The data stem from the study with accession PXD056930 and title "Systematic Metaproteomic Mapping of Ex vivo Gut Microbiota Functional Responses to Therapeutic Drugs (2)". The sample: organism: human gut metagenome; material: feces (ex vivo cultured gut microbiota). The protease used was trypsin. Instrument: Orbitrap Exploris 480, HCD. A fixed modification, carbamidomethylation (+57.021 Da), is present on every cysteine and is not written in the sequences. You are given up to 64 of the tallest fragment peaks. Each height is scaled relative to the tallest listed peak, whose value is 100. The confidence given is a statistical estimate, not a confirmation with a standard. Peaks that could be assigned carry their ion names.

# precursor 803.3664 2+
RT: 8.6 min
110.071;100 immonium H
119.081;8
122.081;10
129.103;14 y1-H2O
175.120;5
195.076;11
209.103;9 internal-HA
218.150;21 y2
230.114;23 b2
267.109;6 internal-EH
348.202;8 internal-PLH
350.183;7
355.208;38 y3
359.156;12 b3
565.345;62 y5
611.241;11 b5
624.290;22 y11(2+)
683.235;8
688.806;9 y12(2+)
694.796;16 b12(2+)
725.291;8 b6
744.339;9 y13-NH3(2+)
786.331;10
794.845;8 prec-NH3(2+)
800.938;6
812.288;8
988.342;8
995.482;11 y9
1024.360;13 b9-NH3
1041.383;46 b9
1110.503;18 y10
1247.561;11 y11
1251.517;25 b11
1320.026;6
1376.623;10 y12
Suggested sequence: TQEHDNSNDPLHAK
Estimated probability: 0.99
Molecular formula: C65H100N22O26; Calculated mass: 1604.7179 Da; Explained intensity: 85%; Backbone bonds with an ion: 8 of 13